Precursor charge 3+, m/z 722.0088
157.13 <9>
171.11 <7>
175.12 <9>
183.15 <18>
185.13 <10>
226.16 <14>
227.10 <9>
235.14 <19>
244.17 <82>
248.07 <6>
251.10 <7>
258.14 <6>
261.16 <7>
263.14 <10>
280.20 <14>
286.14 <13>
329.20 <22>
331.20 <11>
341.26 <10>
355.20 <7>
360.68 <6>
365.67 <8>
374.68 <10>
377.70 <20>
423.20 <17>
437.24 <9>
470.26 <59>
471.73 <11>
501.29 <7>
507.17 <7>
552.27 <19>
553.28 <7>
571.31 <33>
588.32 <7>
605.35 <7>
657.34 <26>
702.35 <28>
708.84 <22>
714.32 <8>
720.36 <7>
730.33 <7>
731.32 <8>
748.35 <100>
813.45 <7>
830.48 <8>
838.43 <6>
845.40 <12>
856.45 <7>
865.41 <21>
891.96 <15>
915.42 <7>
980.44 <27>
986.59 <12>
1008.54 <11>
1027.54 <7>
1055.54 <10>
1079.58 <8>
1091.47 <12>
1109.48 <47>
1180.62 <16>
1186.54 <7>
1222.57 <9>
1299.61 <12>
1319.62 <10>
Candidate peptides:
* KLVC[Carbamidomethyl]SC[Carbamidomethyl]PPIEDYMTPEPK (0.99)
PTMs: carbamidomethylation on C4 and carbamidomethylation on C6
Chemical formula: C94H150N22O30S3
Calculated monoisotopic mass: 2163.0050 Da
Intensity explained: 66%
Backbone bonds with an ion: 13 of 17
Protein match: Glycine dehydrogenase (decarboxylating) (gcvP, Q1D7X2)
Species: Myxococcus xanthus
Fragment matches: y2 at 244.17 | y4 at 470.26 | y5 at 571.31 | y6 at 702.35 | y7 at 865.41 | y8 at 980.44 | y9 at 1109.48 | y10 at 1222.57 | y11 at 1319.62 | y12²⁺ at 708.84 | b3 at 341.26 | b4 at 501.29 | b5 at 588.32 | b6 at 748.35 | b6²⁺ at 374.68 | b7 at 845.40 | b7²⁺ at 423.20 | b8²⁺ at 471.73 | b9 at 1055.54 | b11 at 1299.61 | y2-H2O at 226.16 | y3-H2O at 355.20 | y9-H2O at 1091.47 | b6-H2O at 730.33 | b6-NH3 at 731.32 | b6-H2O²⁺ at 365.67 | a6 at 720.36 | a9 at 1027.54 | int PE at 227.10 | int C[Carbamidomethyl]S at 248.07 | int PPIE at 437.24 | int VC[Carbamidomethyl]SC[Carbamidomethyl] at 507.17 | int PPIED at 552.27

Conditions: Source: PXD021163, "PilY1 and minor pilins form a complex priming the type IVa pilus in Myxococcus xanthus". The biological material was derived from Myxococcus xanthus DK 1622. Experimental condition: strain: DK1622 derivative. Digest: trypsin. The instrument used was Q Exactive.